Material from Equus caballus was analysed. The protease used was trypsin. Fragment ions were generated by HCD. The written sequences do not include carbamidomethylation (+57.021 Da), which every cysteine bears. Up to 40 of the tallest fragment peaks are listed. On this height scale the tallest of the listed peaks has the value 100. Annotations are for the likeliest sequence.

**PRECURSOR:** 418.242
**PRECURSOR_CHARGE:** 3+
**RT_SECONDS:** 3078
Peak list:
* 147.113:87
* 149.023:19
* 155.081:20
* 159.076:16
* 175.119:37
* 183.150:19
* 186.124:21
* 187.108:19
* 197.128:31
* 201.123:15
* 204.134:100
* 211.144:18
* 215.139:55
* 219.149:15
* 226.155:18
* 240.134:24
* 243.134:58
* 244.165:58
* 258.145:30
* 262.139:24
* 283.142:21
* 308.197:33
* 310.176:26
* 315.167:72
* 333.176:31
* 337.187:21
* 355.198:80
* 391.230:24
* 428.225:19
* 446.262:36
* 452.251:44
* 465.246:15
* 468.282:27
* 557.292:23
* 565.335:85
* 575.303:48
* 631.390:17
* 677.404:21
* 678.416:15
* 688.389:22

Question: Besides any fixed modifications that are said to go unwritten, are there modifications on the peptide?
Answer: No.

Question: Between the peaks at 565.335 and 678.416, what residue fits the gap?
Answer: Here the gap is 113.081, a match for leucine or isoleucine (L/I) with its residue mass of 113.084.

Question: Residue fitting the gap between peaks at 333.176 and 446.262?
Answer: The two peaks differ by 113.086; this matches leucine or isoleucine (L/I), residue mass 113.084.

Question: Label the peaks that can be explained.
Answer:
147.113,y1
183.150,internal PL-CO
186.124,y2-H2O
187.108,y2-NH3
204.134,y2
211.144,internal PL
215.139,internal LE-CO
240.134,b2-H2O
243.134,internal LE
258.145,b2
308.197,internal PPL
315.167,y3-H2O
333.176,y3
337.187,b3-H2O
355.198,b3
446.262,y4
452.251,b4
557.292,y5-H2O
565.335,b5
575.303,y5
678.416,b6
688.389,y6

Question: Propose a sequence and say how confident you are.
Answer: KEPPLLELEGK (confidence 0.99)

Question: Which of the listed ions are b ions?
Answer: b2, b3, b4, b5 and b6.